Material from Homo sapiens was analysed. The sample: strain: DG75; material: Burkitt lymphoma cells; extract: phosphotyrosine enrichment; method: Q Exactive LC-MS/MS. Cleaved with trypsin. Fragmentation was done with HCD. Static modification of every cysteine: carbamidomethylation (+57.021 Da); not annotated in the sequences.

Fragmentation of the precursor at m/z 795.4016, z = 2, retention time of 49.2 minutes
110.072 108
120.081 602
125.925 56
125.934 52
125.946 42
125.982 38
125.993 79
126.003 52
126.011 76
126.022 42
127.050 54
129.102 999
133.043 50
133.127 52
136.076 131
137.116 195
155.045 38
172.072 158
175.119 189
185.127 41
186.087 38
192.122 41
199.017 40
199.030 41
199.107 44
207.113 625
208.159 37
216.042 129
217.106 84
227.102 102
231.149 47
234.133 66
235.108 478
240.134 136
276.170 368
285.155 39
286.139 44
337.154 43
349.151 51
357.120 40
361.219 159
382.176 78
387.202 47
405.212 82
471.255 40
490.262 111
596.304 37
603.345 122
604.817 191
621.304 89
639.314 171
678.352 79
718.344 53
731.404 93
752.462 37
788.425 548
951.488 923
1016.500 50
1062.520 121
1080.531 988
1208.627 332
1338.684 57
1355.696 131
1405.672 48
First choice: SFFKEYGQIESVR
Confidence: 99%
Modifications: none; Formula: C73H108N18O22; Matched intensity: 67%; Cleavages seen: 10 of 12; Taxon: Homo sapiens; Precursor neutral mass: 1588.789 Da; Residues the ladder does not order: S1-F2, S11-V12
Matched peaks: {"y1": 175.119, "y3": 361.219, "y4": 490.262, "y5": 603.345, "y6": 731.404, "y7": 788.425, "y8": 951.488, "y9": 1080.531, "y10": 1208.627, "y10²⁺": 604.817, "y11": 1355.696, "y11²⁺": 678.352, "b2": 235.108, "b3": 382.176, "b5": 639.314, "y9-H2O": 1062.520, "y10-NH3²⁺": 596.304, "b5-H2O": 621.304, "a2": 207.113, "int GQ": 186.087, "int FK": 276.170, "int YGQ": 349.151, "int FKE-H2O": 387.202, "int FKE": 405.212, "imm. F": 120.081, "imm. Y": 136.076}